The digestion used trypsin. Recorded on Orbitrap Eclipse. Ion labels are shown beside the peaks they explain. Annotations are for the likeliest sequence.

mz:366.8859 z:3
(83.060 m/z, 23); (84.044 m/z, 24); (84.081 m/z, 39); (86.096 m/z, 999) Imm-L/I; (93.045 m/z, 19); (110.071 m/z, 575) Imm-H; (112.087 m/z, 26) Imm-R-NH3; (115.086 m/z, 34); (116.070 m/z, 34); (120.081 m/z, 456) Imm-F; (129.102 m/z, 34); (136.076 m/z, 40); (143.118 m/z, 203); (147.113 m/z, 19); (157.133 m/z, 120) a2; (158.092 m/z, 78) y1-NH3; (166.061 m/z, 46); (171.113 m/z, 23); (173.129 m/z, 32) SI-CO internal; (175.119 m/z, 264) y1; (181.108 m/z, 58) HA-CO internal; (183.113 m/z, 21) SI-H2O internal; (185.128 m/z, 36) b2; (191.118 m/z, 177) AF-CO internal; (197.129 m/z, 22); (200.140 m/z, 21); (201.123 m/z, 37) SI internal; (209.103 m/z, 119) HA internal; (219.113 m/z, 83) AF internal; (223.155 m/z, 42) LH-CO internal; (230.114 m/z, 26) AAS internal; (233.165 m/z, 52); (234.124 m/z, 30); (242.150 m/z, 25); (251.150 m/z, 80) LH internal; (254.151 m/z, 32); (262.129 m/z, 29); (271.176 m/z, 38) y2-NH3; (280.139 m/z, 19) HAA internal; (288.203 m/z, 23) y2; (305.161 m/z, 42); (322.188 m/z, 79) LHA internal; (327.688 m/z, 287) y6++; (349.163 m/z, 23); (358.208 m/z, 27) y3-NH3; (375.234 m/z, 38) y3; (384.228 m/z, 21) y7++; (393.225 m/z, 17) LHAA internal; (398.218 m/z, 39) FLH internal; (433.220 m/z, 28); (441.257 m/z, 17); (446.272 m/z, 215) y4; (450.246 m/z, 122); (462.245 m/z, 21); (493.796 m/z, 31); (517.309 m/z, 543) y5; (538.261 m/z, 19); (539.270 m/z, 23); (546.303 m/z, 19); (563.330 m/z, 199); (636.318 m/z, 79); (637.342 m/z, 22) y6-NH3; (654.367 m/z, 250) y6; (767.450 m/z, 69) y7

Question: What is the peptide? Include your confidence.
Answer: LAFLHAASIR (confidence 0.99)

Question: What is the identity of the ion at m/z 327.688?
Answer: Assignment for m/z 327.688: y6++, i.e. the last 6 residues (HAASIR), charge 2+.